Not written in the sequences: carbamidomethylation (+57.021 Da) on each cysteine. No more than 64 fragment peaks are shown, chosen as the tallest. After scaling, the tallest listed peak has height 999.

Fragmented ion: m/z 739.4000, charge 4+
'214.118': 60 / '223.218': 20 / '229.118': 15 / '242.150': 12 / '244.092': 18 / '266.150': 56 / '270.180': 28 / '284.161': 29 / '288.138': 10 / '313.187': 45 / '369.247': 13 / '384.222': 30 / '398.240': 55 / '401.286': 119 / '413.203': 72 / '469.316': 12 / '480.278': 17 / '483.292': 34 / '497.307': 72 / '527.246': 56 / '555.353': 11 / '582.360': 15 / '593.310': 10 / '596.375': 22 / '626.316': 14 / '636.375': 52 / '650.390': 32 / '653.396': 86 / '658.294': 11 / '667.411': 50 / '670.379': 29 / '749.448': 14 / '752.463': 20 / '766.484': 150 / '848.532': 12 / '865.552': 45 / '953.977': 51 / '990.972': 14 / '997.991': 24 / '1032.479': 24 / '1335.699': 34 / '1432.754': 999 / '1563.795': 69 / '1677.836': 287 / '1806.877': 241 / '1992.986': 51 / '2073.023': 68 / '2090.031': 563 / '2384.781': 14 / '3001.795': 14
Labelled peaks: 214.118 int(VN), 229.118 int(VE), 244.092 int(EN), 266.150 int(VPS-H2O), 270.180 int(VGI), 284.161 int(VPS), 313.187 int(VNV), 369.247 int(VVGI), 384.222 int(AVNV), 398.240 b4, 401.286 y3, 413.203 int(PSVE), 469.316 a5, 480.278 b5-NH3, 497.307 b5, 527.246 int(PSVEN), 596.375 b6, 636.375 b7-NH3, 653.396 b7, 749.448 b8-NH3, 766.484 b8, 848.532 b9-NH3, 865.552 b9, 1335.699 y12, 1432.754 y13, 1563.795 y14, 1677.836 y15, 1806.877 y16, 1992.986 y18, 2073.023 y19-NH3, 2090.031 y19
Candidates:
* LAVNVVGIVPSVENMPSSTAYRPGDIIR [0.99]
Formula: C130H216N36O40S
Mass error: +0.5 ppm
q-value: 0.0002
From protein: Probable cytosol aminopeptidase (pepA, A0A060HHF3)
Position in protein: 303-330
Taxon: Nitrososphaera viennensis
Precursor neutral mass: 2953.571 Da

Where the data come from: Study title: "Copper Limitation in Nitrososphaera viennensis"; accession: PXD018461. The sample was taken from Nitrososphaera viennensis EN76. Sample details: strain: EN76; material: cells; treatment: copper limitation (TETA chelator); time: 13 days; extract: TRIzol protein extract. The digestion used trypsin. The experiment used Q Exactive Plus as its mass spectrometer. Multiply charged fragments may be listed at their singly charged m/z, since the data were charge-deconvoluted.